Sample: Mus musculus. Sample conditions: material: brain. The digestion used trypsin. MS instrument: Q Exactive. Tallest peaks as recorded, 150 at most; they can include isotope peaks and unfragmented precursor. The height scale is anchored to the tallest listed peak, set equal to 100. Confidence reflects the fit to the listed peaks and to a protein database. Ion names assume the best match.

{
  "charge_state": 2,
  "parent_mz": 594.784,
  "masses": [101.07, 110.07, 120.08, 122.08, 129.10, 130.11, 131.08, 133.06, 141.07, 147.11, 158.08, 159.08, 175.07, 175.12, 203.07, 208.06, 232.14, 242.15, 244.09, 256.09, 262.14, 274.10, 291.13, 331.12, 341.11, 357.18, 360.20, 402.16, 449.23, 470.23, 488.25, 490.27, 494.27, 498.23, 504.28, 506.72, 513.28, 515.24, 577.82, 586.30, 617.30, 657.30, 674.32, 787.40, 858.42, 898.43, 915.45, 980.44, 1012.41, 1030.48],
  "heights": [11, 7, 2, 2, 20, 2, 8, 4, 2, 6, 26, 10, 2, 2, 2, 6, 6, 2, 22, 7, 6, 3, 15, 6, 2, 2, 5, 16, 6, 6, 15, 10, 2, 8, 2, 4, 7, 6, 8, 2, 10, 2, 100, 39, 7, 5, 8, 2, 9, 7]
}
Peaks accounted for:
imm. Q	101.07
a2	131.08
b2-H2O	141.07
b2	159.08
int SD-CO	175.07
y1	175.12
int SD	203.07
y2	232.14
int QL	242.15
int DQ	244.09
b3-H2O	256.09
b3	274.10
int SDQ	331.12
int DQL	357.18
y3	360.20
b4	402.16
y8-H2O(2+)	449.23
y4	488.25
b5-NH3	498.23
b5	515.24
y5	617.30
y6-NH3	657.30
y6	674.32
y7	787.40
y8-NH3	898.43
y8	915.45
y9	1030.48
Proposed peptide: ASDQLGEQQGR
Confidence in the match: 0.99
Modified residues: none
Molecular formula: C46H77N17O20
Theoretical neutral mass: 1187.5531 Da
Matched intensity: 67%
Bond coverage: 9 of 10
Protein's organism: Mus musculus
Observed mass: 1187.553 Da